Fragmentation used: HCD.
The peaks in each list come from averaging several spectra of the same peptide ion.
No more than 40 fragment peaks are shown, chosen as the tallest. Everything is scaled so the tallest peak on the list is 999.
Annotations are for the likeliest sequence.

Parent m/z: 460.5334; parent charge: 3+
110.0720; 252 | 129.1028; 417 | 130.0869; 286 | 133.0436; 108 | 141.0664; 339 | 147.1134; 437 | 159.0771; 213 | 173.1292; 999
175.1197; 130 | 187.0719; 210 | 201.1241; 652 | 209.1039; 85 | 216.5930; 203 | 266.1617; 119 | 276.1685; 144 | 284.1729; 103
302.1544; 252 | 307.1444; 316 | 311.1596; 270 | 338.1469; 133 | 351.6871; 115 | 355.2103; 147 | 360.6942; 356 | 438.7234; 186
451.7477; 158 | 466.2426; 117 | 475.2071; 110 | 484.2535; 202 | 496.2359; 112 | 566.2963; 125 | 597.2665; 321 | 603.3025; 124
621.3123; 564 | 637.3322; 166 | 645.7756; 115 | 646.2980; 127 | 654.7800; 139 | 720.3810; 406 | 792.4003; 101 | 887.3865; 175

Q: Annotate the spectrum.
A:
147.1134 → y1
307.1444 → y2
438.7234 → y7 2+
496.2359 → y8 2+
597.2665 → y10 2+
654.7800 → y11 2+
187.0719 → b2
129.1028 → y1-H2O
130.0869 → y1-NH3
645.7756 → y11-H2O 2+
159.0771 → a2
133.0436 → immonium C(cam)

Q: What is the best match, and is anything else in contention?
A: ADSDDNRAVEC[+57.0215]K - 0.99

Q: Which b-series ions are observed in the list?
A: b2.